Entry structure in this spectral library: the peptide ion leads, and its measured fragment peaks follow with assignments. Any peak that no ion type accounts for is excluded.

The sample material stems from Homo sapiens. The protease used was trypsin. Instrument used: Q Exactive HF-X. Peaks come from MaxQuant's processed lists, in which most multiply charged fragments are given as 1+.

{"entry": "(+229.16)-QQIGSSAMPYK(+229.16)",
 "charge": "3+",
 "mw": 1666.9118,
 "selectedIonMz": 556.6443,
 "masses": [104.0528,136.0758,230.1703,358.2290,376.2758,486.2875,539.3398,571.3775,599.3713,636.3925,656.3935,725.4156,743.4259,802.4602,812.4474,830.4574,873.4987,883.4843,901.4949],
 "heights": [19.6,12.1,100.0,13.5,63.2,44.4,43.2,19.3,15.9,98.6,28.8,6.2,10.5,5.8,27.5,38.8,11.3,6.4,25.3],
 "ann": ["M immonium","Y immonium","whole tag","b1","y1","b2","y2","a3","b3","y3","b4","b5-H2O","b5","a6","b6-H2O","b6","a7","b7-H2O","b7"]}
Probability: 0.99

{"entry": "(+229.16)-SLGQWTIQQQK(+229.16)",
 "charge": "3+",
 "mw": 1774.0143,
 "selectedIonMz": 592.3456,
 "masses": [101.0709,159.0917,230.1702,242.1497,257.1242,317.2021,376.2756,430.2861,487.3076,504.3348,587.3715,614.3821,615.3663,632.3932,742.4410,743.4260,760.4517,801.4451,884.4829,902.4935],
 "heights": [12.7,39.1,100.0,4.4,4.3,9.9,71.4,12.4,31.6,49.1,16.8,6.6,86.8,31.1,17.6,26.6,25.0,21.4,23.3,28.2],
 "ann": ["Q immonium","W immonium","whole tag","internal IQ","internal QQ","b1","y1","b2","b3","y2","a4","y3-H2O","b4","y3","y4-H2O","y4-NH3","y4","b5","b6-H2O","b6"]}
Probability: 0.99

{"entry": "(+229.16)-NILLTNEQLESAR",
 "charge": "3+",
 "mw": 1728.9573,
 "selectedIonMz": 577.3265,
 "masses": [101.0708,102.0548,158.0923,175.1188,230.1699,333.1877,344.2127,429.3018,444.2194,457.2969,462.2302,570.3809,575.3145,683.4650,686.3453,703.3728,766.5028,784.5119,832.4152,1027.5972,1047.5043],
 "heights": [9.9,14.9,11.2,28.3,58.8,27.2,40.6,21.9,6.6,88.7,37.5,100.0,42.8,35.3,9.1,19.3,11.6,8.9,12.9,5.2,6.2],
 "ann": ["Q immonium","E immonium","y1-NH3","y1","whole tag","y3","b1","a2","y4-H2O","b2","y4","b3","y5","b4","y6-NH3","y6","b5-H2O","b5","y7","b7","y9"]}
Probability: 0.99